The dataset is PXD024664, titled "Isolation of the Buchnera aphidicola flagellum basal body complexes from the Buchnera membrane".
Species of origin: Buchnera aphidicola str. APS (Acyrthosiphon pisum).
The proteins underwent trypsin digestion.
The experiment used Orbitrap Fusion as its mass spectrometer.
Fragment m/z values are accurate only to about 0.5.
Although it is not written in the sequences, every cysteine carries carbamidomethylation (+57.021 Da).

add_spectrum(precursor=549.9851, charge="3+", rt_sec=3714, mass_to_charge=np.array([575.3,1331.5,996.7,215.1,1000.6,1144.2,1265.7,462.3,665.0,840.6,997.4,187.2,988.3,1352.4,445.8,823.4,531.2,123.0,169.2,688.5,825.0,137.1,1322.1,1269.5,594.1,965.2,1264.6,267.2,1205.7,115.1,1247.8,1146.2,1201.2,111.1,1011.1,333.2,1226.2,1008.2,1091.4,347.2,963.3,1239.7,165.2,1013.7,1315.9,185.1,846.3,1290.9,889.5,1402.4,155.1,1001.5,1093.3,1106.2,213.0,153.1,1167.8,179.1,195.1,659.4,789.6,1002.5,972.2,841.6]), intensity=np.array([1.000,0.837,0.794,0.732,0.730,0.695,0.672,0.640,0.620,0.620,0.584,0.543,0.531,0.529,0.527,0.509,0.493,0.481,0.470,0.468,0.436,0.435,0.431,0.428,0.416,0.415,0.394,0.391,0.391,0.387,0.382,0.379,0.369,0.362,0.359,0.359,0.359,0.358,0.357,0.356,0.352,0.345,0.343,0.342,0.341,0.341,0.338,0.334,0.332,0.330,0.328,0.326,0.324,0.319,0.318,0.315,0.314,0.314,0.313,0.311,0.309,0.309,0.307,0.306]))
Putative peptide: LTLETTLSTIIDSLK
Reliability: fairly high, 90%
PTMs: none; Formula: C73H130N16O26; Calculated monoisotopic mass: 1646.9342 Da; Precursor mass error: -0.5 ppm; Cleavages seen: 7 of 14; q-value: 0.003; Measured neutral mass: 1646.933 Da; Order taken from the database: L1-T2, L3-T6, L7-S8, S13-K15
Fragment annotation: 187.2 = a2, 215.1 = b2, 347.2 = y3, 462.3 = y4, 575.3 = y5, 594.1 = b11²⁺, 659.4 = b6, 688.5 = y6, 789.6 = y7